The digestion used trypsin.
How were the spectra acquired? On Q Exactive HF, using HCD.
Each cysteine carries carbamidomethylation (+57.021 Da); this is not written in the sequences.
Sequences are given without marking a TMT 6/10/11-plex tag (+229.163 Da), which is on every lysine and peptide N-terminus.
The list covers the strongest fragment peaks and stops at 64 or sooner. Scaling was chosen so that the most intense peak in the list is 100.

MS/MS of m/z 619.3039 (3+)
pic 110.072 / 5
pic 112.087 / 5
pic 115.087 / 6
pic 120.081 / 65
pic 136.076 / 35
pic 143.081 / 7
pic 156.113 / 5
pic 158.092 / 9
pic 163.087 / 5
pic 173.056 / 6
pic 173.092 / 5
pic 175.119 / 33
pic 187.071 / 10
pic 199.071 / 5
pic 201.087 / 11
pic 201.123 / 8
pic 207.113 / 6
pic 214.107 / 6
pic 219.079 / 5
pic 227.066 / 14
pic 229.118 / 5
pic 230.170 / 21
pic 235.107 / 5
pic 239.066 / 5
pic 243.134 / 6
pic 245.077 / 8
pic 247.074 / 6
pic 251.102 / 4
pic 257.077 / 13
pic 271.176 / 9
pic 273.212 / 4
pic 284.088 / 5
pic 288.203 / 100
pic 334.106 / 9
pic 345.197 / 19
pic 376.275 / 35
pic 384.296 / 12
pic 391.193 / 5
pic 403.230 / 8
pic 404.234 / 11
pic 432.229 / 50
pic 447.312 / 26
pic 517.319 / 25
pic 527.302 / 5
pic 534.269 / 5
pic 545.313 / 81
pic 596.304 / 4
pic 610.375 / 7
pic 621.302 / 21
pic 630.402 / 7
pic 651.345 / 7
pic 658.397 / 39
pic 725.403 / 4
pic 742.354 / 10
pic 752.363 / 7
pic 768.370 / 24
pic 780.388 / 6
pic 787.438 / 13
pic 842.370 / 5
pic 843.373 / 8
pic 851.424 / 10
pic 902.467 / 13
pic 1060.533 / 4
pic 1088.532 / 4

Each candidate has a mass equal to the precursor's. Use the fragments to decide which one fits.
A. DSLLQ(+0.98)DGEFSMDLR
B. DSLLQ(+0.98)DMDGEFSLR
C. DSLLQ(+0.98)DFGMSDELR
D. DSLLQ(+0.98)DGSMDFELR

Answer: A
A count of matched b and y ions gives 13 for A, 9 for B, 8 for C and 8 for D.

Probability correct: 0.99
Explained peaks:
imm(R-NH3) 112.087
imm(F) 120.081
y1-NH3 158.092
internal-DG 173.056
y1 175.119
internal-GE 187.071
internal-SL 201.123
internal-FS-CO 207.113
internal-SM 219.079
internal-DL 229.118
tag ion 230.170
internal-FS 235.107
internal-LQ(+0.98) 243.134
internal-Q(+0.98)D 245.077
internal-MD 247.074
y2-NH3 271.176
y2 288.203
internal-SMD 334.106
b1 345.197
y3 403.230
a2 404.234
b2 432.229
a3 517.319
b3-H2O 527.302
y4 534.269
b3 545.313
y5 621.302
a4 630.402
b4 658.397
y6 768.370
b5 787.438
b6 902.467
a8 1060.533
b8 1088.532